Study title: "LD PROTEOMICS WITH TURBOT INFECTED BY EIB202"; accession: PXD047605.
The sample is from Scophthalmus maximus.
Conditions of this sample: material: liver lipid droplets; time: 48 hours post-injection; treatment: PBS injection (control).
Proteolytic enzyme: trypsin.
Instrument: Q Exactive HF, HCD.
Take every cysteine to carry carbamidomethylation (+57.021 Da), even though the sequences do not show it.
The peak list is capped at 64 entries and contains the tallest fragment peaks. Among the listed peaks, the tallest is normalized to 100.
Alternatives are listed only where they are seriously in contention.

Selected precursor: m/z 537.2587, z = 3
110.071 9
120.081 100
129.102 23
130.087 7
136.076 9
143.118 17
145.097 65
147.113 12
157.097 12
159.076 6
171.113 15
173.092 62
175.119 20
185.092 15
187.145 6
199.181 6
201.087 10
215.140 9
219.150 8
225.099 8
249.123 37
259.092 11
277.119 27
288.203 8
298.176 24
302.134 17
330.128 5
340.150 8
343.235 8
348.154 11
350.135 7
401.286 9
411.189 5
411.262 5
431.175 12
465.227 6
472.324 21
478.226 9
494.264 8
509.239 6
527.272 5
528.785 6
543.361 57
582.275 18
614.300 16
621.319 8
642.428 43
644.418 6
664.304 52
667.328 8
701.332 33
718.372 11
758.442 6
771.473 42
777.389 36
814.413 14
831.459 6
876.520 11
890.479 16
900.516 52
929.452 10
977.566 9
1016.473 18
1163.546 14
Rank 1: FEAVFSDLSSTNHR 99%
Modified residues: none | Elemental formula: C70H104N20O24 | Precursor mass error: +0.6 ppm | Intensity explained: 30% | Bond coverage: 10 of 13 | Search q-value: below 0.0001 | Taxon: Scophthalmus maximus
Ions assigned: 110.071 = immonium H, 120.081 = immonium F, 175.119 = y1, 249.123 = a2, 277.119 = b2, 348.154 = b3, 350.135 = internal FSD, 465.227 = y8++, 527.272 = y4, 582.275 = y10++, 614.300 = y5, 667.328 = y12++, 701.332 = y6, 814.413 = y7, 929.452 = y8, 1016.473 = y9, 1163.546 = y10
Probably mixed in: TAEEVAALIR, charge 2, m/z 536.80; its peaks: 173.092 = b2, 288.203 = y2, 302.134 = b3, 401.286 = y3, 431.175 = b4, 472.324 = y4, 543.361 = y5, 642.428 = y6, 771.473 = y7, 900.516 = y8